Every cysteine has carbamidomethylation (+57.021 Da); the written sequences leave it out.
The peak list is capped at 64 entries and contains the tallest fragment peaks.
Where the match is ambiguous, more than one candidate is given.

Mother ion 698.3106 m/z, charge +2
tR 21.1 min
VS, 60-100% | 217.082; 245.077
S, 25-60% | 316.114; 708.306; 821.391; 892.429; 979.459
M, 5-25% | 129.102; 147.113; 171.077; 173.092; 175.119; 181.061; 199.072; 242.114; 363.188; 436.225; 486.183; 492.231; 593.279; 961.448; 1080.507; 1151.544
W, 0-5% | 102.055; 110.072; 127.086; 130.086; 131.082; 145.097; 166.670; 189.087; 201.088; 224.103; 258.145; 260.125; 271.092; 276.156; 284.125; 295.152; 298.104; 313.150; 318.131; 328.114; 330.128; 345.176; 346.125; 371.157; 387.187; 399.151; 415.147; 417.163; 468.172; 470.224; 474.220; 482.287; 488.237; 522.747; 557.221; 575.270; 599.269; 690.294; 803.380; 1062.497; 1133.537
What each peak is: y(1)+ +K at 147.113 | y(2)+ +E at 276.156 | y(3)+ +S at 363.188 | y(4)+ +E at 492.231 | y(5)+ +T at 593.279 | y(6)+ +D at 708.306 | y(7)+ +L at 821.391 | y(8)+ +A at 892.429 | y(9)+ +S at 979.459 | y(10)+ +T at 1080.507 | y(11)+ +A at 1151.544 | b(2)+ +DE at 245.077 | b(3)+ +A at 316.114 | b(4)+ +T at 417.163 | y(1)-H2O+ at 129.102 | y(1)-NH3+ at 130.086 | y(2)-H2O+ at 258.145 | y(3)-H2O+ at 345.176 | y(4)-H2O+ at 474.220 | y(5)-H2O+ at 575.270 | y(6)-H2O+ at 690.294 | y(7)-H2O+ at 803.380 | y(9)-H2O+ at 961.448 | y(10)-H2O+ at 1062.497 | y(11)-H2O+ at 1133.537 | b(3)-H2O+ at 298.104 | b(4)-H2O+ at 399.151 | b(5)-H2O+ at 486.183 | b(6)-H2O+ at 557.221 | a(2)+ at 217.082 | AT-CO internal at 145.097 | TS-H2O internal at 171.077 | AT internal at 173.092 | TS internal at 189.087 | EA internal at 201.088 | ATS-H2O internal at 242.114 | ATS internal at 260.125 | TES internal at 318.131 | DTE-H2O internal at 328.114 | DTE internal at 346.125 | SALD internal at 387.187 | Imm-E at 102.055
Sequences that fit:
- DEATSALDTESEK | 99%
PTMs: none; Formula: C55H90N14O28; Observed mass: 1394.607 Da; Order not fixed by the main ion series: D1-E2

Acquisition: The sample was prepared from Homo sapiens. Fragmented by HCD.